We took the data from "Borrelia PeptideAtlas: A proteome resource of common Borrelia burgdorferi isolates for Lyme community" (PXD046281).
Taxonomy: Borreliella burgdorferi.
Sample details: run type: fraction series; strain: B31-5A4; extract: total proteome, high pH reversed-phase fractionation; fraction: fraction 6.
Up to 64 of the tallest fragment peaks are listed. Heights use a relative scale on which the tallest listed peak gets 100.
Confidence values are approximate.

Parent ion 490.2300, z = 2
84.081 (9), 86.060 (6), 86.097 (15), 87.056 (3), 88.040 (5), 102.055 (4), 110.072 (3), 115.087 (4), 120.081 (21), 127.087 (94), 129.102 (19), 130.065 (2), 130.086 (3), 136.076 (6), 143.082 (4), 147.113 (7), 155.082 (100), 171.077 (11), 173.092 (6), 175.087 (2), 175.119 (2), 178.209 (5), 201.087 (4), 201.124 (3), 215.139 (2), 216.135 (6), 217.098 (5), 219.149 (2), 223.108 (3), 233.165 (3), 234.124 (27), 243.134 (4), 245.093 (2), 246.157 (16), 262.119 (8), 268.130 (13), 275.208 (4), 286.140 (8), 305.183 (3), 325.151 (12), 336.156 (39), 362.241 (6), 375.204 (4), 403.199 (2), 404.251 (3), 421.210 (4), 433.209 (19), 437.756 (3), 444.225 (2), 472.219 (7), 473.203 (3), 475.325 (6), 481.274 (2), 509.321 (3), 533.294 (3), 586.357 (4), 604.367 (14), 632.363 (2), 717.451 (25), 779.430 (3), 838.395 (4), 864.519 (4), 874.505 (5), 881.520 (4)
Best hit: unknown
Measured neutral mass: 978.445 Da